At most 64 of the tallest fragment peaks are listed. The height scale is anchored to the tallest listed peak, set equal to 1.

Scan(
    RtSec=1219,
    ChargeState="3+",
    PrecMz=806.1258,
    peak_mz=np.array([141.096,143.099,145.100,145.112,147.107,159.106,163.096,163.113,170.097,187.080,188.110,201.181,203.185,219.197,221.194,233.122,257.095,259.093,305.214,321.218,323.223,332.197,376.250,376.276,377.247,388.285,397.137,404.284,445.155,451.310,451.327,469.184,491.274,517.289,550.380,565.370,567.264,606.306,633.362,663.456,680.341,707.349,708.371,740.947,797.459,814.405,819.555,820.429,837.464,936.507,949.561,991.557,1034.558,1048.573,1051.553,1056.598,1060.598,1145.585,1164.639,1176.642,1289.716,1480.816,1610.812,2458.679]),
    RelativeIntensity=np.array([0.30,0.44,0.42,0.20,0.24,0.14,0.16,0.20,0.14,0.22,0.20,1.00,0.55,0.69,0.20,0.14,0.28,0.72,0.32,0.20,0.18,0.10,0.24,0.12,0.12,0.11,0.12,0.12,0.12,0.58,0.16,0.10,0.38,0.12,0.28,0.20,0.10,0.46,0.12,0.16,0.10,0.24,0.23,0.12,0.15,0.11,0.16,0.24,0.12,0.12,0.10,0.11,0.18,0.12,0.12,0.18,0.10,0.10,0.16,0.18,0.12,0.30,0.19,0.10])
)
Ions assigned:
451.31	y1 +K[iTRAQ8plex]
565.37	y2 +N
1051.55	y6
1164.64	y7 +L
376.25	b1 +[iTRAQ8plex]-A
491.27	b2 +N[Deamidated]
606.31	b3 +D
707.35	b4 +T
820.43	b5 +I
797.46	b9^2
305.21	tag ion
Sequences that fit:
  [iTRAQ8plex]-AN[Deamidated]DTIK[iTRAQ8plex]LDLEENK[iTRAQ8plex]	99%
Mods: an iTRAQ 8-plex tag on the N-terminus, deamidation on N2, an iTRAQ 8-plex tag on K6 and an iTRAQ 8-plex tag on K13 | Molecular formula: C84[13C]21H178N25[15N]3O35 | Calculated mass: 2415.3625 Da | Mass error: -2.9 ppm | Intensity explained: 22% | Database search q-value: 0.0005 | Precursor neutral mass: 2415.356 Da | Order taken from the database: D8-L9

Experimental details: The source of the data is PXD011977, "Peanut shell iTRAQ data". Taxonomy: Arachis hypogaea. Sample conditions: run type: fraction series; material: shell; extract: high-pH reversed-phase peptide fraction; itraq channels: mixed treatment conditions. Enzyme used for proteolysis: trypsin. For these measurements the instrument was TripleTOF 5600.